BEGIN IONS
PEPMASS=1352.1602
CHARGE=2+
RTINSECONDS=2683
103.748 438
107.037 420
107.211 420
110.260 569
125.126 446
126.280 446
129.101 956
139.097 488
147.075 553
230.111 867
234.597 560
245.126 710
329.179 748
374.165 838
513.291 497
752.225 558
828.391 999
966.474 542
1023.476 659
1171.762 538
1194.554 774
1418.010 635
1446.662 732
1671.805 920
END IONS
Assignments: 147.075 y1 +Q, 828.391 b7, 1446.662 b13, 1671.805 b15 +PQ, 245.126 b2-H2O, 329.179 int(TQV)
Candidate sequences:
1) VYKGDQHPHGAQQPQPFEITQVAQ [low]
Measured neutral mass: 2702.306 Da

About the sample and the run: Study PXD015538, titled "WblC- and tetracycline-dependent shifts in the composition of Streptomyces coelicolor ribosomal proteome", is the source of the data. Sampled organism(s): Streptomyces coelicolor A3(2). Experimental condition: strain: A3(2); material: 70S ribosome fraction; genotype: wild type; treatment: untreated. Enzyme: trypsin. Which instrument and fragmentation? Q Exactive and HCD.